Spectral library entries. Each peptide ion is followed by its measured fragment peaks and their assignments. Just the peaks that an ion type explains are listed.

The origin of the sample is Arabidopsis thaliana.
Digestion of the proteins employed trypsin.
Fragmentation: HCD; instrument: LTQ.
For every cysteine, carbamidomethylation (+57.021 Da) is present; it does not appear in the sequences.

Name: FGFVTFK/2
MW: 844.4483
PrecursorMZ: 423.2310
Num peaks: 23
120.0807 100 imm(F)
129.1018 6 y1-H2O
130.0860 4 y1-NH3
147.1127 9 y1
173.1287 2 int. VT-CO
177.1018 8 a2
183.1124 1 int. VT-H2O
201.1237 2 int. VT
205.0966 10 b2
219.1485 2 int. FV-CO
247.1433 1 int. FV
276.1699 1 y2-H2O
294.1805 9 y2
304.1643 2 int. GFV
348.1910 1 int. FVT
352.1673 2 b3
395.2275 11 y3
405.2144 3 int. GFVT
476.2854 1 y4-H2O
494.2960 6 y4
534.2747 1 b5-H2O
641.3643 6 y5
698.3856 16 y6
Posterior probability: 99%

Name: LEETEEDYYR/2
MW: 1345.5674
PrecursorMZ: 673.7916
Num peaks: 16
102.0553 18 imm(E)
136.0755 30 imm(Y)
158.0922 12 y1-NH3
175.1188 100 y1
215.1389 96 a2
243.1335 76 b2
338.1835 11 y2
372.1790 12 b3
501.2459 29 y3
616.2686 22 y4
745.3117 25 y5
874.3554 21 y6
975.4026 35 y7
1086.4324 19 y8-H2O
1104.4464 46 y8
1233.4847 11 y9
Posterior probability: 99%

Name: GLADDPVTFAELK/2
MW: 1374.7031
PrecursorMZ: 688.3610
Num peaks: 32
120.0807 15 imm(F)
129.1018 9 y1-H2O
130.0854 6 y1-NH3
143.1175 100 a2
147.1123 11 y1
159.0759 5 int. AD-CO
169.1327 7 int. PV-CO
171.1124 82 b2
187.0700 11 int. AD
197.1280 15 int. PV
215.1381 14 int. EL-CO
242.1493 17 b3
243.1322 9 int. EL
260.1963 12 y2
298.1751 15 int. PVT
302.0971 23 int. ADD
357.1745 6 b4
371.2284 6 y3-H2O
444.2070 5 a5
449.1998 5 int. TFAE
452.7599 15 y8 2+
460.2745 13 y4
472.2014 6 b5
607.3441 10 y5
645.3207 7 int. PVTFAE
708.3908 21 y6
790.4273 5 y7-NH3
807.4555 6 y7
904.5109 55 y8
1019.5396 13 y9
1134.5646 16 y10
1205.6005 14 y11
Posterior probability: 99%

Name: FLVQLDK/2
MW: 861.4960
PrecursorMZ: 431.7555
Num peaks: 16
101.0710 8 imm(Q)
120.0806 100 imm(F)
129.1019 15 y1-H2O
130.0859 7 y1-NH3
147.1122 15 y1
233.1640 40 a2
261.1587 13 b2
262.1376 7 y2
341.2182 6 int. LVQ
357.1755 3 int. QLD
375.2233 15 y3
485.2730 4 y4-H2O
486.2572 6 y4-NH3
503.2870 6 y4
602.3488 28 y5
715.4396 7 y6
Posterior probability: 90%

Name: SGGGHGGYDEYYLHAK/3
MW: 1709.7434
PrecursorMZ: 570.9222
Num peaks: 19
102.0552 10 imm(E)
110.0714 100 imm(H)
117.0661 5 a2
129.1022 21 y1-H2O
130.0863 5 y1-NH3
136.0755 79 imm(Y)
145.0607 5 b2
147.1125 12 y1
201.1236 11 y2-NH3
218.1501 7 y2
338.1815 39 y3-NH3
355.2079 15 y3
396.1592 4 b5
462.2283 10 y7 2+
468.2937 10 y4
631.3538 17 y5
788.2898 10 b9
794.4191 6 y6
917.3390 11 b10
Posterior probability: 99%